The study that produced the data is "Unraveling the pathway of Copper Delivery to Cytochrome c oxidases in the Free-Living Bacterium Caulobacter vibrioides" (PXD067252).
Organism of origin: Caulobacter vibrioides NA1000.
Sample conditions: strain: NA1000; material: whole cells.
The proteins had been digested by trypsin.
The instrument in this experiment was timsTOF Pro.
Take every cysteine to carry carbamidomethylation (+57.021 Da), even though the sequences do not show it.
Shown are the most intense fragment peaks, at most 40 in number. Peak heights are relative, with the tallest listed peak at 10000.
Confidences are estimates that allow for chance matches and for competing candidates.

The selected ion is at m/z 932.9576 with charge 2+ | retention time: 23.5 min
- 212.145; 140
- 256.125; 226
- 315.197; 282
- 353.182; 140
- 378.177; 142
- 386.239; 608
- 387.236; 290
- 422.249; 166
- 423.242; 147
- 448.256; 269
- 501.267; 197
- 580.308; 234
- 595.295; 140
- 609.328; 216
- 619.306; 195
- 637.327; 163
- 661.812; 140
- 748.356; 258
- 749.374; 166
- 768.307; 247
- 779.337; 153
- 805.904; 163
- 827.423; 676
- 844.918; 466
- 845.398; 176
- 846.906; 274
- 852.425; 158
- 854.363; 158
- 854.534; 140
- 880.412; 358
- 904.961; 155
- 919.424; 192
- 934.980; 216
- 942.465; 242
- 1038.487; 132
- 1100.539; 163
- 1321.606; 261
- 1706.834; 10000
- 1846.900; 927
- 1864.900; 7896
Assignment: GTPPLNGQSADGPTADAPAK
How sure: 99%
Next best: none
PTMs: none | Elemental formula: C78H125N23O30 | Calculated mass: 1863.8963 Da | Matched intensity: 82% | Bonds covered: 12 of 19 | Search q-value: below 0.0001 | Species: Caulobacter vibrioides | Observed mass: 1863.901 Da
Marked peaks: 315.20 y3; 386.24 y4; 501.27 y5; 827.42 y9; 942.47 y10; 1100.54 y12; 1706.83 y18; 256.13 b3; 353.18 b4; 580.31 b6; 637.33 b7; 852.43 b9; 1038.49 b11; 844.92 y18-H2O++; 845.40 y18-NH3++; 448.26 b5-H2O; 748.36 b8-NH3; 1864.90 parent